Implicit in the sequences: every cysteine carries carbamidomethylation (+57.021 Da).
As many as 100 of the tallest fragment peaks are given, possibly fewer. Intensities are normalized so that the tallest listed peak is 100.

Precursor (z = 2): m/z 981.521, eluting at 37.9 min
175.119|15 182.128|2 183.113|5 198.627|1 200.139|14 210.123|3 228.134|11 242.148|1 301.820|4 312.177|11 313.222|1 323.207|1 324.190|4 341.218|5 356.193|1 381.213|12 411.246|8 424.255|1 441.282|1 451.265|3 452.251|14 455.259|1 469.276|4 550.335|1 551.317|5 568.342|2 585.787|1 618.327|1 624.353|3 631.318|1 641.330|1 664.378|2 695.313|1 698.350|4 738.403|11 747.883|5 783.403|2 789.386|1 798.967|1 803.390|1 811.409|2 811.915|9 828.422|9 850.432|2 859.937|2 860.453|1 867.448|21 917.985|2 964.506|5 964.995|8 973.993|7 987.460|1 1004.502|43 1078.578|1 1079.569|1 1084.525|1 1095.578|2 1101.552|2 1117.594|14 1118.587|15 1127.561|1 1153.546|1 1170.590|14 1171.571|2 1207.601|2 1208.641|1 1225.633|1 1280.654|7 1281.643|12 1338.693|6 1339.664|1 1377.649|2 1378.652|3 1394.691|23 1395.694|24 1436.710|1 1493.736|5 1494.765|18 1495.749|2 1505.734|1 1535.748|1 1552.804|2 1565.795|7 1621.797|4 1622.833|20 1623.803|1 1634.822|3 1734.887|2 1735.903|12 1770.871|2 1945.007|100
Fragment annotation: 175.119 (y1 +R); 312.177 (y2 +H); 411.246 (y3 +V); 624.353 (y5 +NV); 738.403 (y6 +N); 867.448 (y7 +E); 1004.502 (y8 +H); 1117.594 (y9 +L); 1280.654 (y10 +Y); 1394.691 (y11 +N); 1493.736 (y12 +V); 1621.797 (y14 +GA); 811.409 (y14^2+); 1734.887 (y15 +L); 228.134 (b2 +QV); 341.218 (b3 +L); 469.276 (b5 +GA); 568.342 (b6 +V); 1095.578 (b10); 1338.693 (b12 +EN); 850.432 (y7-NH3); 987.460 (y8-NH3); 1377.649 (y11-NH3); 210.123 (b2-H2O); 323.207 (b3-H2O); 324.190 (b3-NH3); 381.213 (b4-NH3); 451.265 (b5-H2O); 452.251 (b5-NH3); 550.335 (b6-H2O); 551.317 (b6-NH3); 664.378 (b7-H2O); 828.422 (b8-NH3); 1078.578 (b10-NH3); 1207.601 (b11-NH3); 1770.871 (b16-NH3); 200.139 (a2); 313.222 (a3); 441.282 (a5); 242.148 (int. LGA); 1378.652 (y11-NH3 M+1); 1395.694 (y11 M+1)
Possible peptides:
  QVLGAVNYLHENNVVHR: 99%
Formula: C86H136N28O25 | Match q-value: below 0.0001 | Protein match: calcium/calmodulin-dependent protein kinase (SMACR_04619, A0A8S9A796) | Residues: 125-141 | Taxon: Sordaria macrospora

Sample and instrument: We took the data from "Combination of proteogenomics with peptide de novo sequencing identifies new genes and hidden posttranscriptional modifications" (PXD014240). The sample was sourced from Sordaria macrospora. Sample details: strain: R19027 (wild type); genotype: wild type; genome: PRJNA391581; material: mycelium; time: 7 days; medium: BMM liquid medium; method: trypsin digestion, pH 8. Protease for the digest: trypsin.